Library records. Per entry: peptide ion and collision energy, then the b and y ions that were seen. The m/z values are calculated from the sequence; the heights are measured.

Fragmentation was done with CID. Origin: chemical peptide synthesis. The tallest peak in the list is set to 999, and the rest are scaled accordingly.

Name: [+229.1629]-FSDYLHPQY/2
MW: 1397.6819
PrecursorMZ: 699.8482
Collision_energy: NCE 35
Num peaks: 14
310.140 20 y2+
377.239 20 b1+
407.193 470 y3+
496.756 110 b6++
544.251 60 y4+
545.282 40 b7++
579.298 190 b3+
609.311 330 b8++
657.336 10 y5+
742.361 60 b4+
820.399 110 y6+
855.445 290 b5+
992.504 999 b6+
1022.458 10 y8+

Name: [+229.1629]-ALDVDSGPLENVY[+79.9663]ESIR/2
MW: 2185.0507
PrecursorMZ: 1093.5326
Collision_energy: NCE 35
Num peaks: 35
375.235 60 y3+
414.291 90 b2+
504.278 30 y4+
529.318 629 b3+
545.234 10 y8++
601.776 30 y9++
628.387 150 b4+
650.303 40 y10++
678.813 20 y11++
722.329 20 y12++
743.414 999 b5+
747.307 100 y5+
779.843 30 y13++
829.377 40 y14++
830.446 220 b6+
846.376 110 y6+
886.891 120 y15++
887.467 200 b7+
943.433 70 y16++
960.419 370 y7+
984.520 100 b8+
1097.604 30 b9+
1202.545 70 y9+
1226.647 230 b10+
1299.598 150 y10+
1340.690 90 b11+
1356.620 180 y11+
1439.758 100 b12+
1443.652 759 y12+
1558.678 140 y13+
1657.747 310 y14+
1682.788 40 b13+
1772.774 80 y15+
1811.830 140 b14+
1885.858 40 y16+

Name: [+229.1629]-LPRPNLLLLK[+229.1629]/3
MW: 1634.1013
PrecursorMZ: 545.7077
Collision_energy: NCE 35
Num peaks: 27
188.642 20 y1++
298.708 150 b3++
343.254 290 b1+
347.234 60 b4++
376.276 500 y1+
404.256 140 b5++
440.307 10 b2+
460.798 170 b6++
489.360 719 y2+
517.340 350 b7++
520.357 20 y7++
573.882 210 b8++
596.408 50 b3+
598.408 20 y8++
602.444 659 y3+
630.424 290 b9++
646.934 999 y9++
693.461 10 b4+
715.528 320 y4+
807.504 10 b5+
828.612 60 y5+
920.588 30 b6+
942.655 10 y6+
1033.672 50 b7+
1039.708 120 y7+
1146.756 70 b8+
1259.840 50 b9+

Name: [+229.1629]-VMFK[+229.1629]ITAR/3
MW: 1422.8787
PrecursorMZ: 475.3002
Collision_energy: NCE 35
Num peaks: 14
175.119 270 y1+
246.156 20 y2+
329.239 130 b1+
347.204 40 y3+
409.276 40 y5++
460.288 589 y4+
482.806 669 b4++
539.348 669 b5++
548.331 599 y7++
589.872 999 b6++
607.348 70 b3+
625.391 899 b7++
964.605 10 b4+
1095.655 20 y7+

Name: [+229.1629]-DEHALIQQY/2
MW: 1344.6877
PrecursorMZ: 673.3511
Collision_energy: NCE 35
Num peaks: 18
310.140 70 y2+
341.672 70 b4++
345.197 50 b1+
398.214 150 b5++
438.198 80 y3+
454.756 150 b6++
474.240 20 b2+
518.785 340 b7++
551.282 50 y4+
582.814 999 b8++
611.299 100 b3+
682.336 100 b4+
735.404 20 y6+
795.420 270 b5+
872.462 10 y7+
908.504 609 b6+
1001.505 20 y8+
1036.562 290 b7+

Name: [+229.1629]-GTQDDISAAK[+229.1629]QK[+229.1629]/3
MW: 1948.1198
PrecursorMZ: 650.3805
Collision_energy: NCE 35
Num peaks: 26
287.192 34 b1+
376.276 203 y1+
388.239 34 b2+
431.300 85 y3++
466.818 169 y4++
502.337 203 y5++
504.334 152 y2+
516.298 51 b3+
545.853 220 y6++
602.395 999 y7++
631.325 390 b4+
659.908 356 y8++
717.422 102 y9++
723.404 186 b10++
746.352 711 b5+
781.451 85 y10++
787.433 254 b11++
831.975 85 y11++
859.436 102 b6+
861.592 169 y3+
932.629 85 y4+
946.468 51 b7+
1003.666 51 y5+
1017.505 51 b8+
1088.542 51 b9+
1090.698 51 y6+

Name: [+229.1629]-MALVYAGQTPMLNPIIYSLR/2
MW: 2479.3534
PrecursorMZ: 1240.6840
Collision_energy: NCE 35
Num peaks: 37
361.211 50 b1+
375.235 20 y3+
432.248 200 b2+
538.298 80 y4+
545.332 420 b3+
610.347 10 y10++
644.400 509 b4+
651.382 60 y5+
773.427 10 y13++
801.937 10 y14++
807.464 360 b5+
837.456 20 y15++
861.519 270 y7+
878.501 390 b6+
918.987 30 y16++
935.522 160 b7+
968.522 30 y17++
975.562 190 y8+
1025.064 20 y18++
1060.582 30 y19++
1063.581 360 b8+
1088.646 110 y9+
1164.628 529 b9+
1219.687 80 y10+
1261.681 20 b10+
1316.740 999 y11+
1392.722 60 b11+
1417.787 400 y12+
1505.806 110 b12+
1545.846 150 y13+
1602.867 579 y14+
1619.849 180 b13+
1673.904 400 y15+
1829.985 50 b15+
1836.968 460 y16+
1936.036 160 y17+
1943.070 60 b16+

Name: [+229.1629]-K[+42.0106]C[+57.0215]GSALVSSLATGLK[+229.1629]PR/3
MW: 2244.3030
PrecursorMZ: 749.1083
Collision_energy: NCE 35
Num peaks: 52
272.172 160 y2+
309.168 10 b3++
315.218 50 y3++
352.684 60 b4++
371.760 20 y4++
388.202 170 b5++
400.276 370 b1+
444.744 310 b6++
450.795 70 y6++
486.314 220 y7++
494.278 490 b7++
537.794 140 b8++
542.856 120 y8++
560.306 260 b2+
581.310 70 b9++
586.372 160 y9++
617.328 250 b3+
629.430 529 y3+
629.888 539 y10++
637.852 40 b10++
673.371 170 b11++
679.422 220 y11++
704.360 310 b4+
723.895 140 b12++
735.964 220 y12++
742.514 240 y4+
771.482 140 y13++
775.397 999 b5+
799.535 609 y5+
808.948 50 b14++
814.998 120 y14++
843.509 150 y15++
888.481 959 b6+
900.583 779 y6+
923.525 719 y16++
971.620 909 y7+
987.549 769 b7+
1036.103 410 b16++
1074.582 110 b8+
1084.704 200 y8+
1161.614 70 b9+
1171.736 140 y9+
1258.768 440 y10+
1274.698 50 b10+
1345.735 60 b11+
1357.836 90 y11+
1446.782 10 b12+
1470.921 40 y12+
1503.804 20 b13+
1541.958 20 y13+
1616.888 50 b14+
1846.042 10 y16+